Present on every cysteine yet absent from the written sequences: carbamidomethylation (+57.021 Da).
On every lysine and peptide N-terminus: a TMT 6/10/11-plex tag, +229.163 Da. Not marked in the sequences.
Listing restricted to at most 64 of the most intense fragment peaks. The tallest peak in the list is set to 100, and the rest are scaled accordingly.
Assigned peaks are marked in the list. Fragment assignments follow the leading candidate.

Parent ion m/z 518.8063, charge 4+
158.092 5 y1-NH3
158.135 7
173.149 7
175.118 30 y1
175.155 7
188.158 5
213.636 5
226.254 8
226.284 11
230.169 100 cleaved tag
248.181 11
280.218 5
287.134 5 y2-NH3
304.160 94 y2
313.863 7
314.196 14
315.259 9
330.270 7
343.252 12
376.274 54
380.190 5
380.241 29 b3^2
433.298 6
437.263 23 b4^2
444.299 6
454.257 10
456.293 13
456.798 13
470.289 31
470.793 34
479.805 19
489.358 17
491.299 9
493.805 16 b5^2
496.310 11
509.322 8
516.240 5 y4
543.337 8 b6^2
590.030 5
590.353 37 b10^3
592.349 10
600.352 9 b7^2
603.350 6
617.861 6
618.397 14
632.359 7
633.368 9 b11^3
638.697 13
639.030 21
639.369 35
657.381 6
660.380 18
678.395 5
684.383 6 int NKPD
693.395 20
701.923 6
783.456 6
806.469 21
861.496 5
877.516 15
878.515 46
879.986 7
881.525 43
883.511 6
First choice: KGDNLVNKPDER
Certainty: secure, 99%
Modifications: only the fixed ones
Elemental formula: C81[13C]12H157N22[15N]3O27
Precursor error: -1.6 ppm
Share of listed intensity explained: 36%
Protein: DNA-binding protein RFXANK (RFXANK, O14593)
Location: 112-123
Taxon: Homo sapiens
Neutral mass: 2071.196 Da

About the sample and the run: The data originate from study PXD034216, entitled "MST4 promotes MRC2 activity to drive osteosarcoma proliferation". The sample material stems from Homo sapiens. Sample conditions: strain: SaOS-2; material: osteosarcoma cells; tmt mix: MST4 overexpression and empty vector control, three replicates each. Digestion: trypsin. Fragment spectra were generated by HCD and measured on Orbitrap Fusion.